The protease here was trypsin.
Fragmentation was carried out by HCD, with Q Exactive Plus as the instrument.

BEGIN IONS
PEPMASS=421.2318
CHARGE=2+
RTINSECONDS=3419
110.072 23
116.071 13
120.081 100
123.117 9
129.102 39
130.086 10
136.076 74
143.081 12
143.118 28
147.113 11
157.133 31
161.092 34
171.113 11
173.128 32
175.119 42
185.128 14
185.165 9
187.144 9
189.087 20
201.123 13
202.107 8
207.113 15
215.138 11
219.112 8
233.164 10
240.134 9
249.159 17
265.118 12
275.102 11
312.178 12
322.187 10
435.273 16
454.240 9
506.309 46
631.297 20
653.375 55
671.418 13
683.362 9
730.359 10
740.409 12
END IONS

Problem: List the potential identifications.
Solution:
#1 TSFAIFR	firm, 99%

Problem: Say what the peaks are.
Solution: y1 +R (175.119) | y2 +F (322.187) | y3 +I (435.273) | y4 +A (506.309) | y5 +F (653.375) | y6 +S (740.409) | b2 +TS (189.087) | a2 (161.092) | imm F (120.081)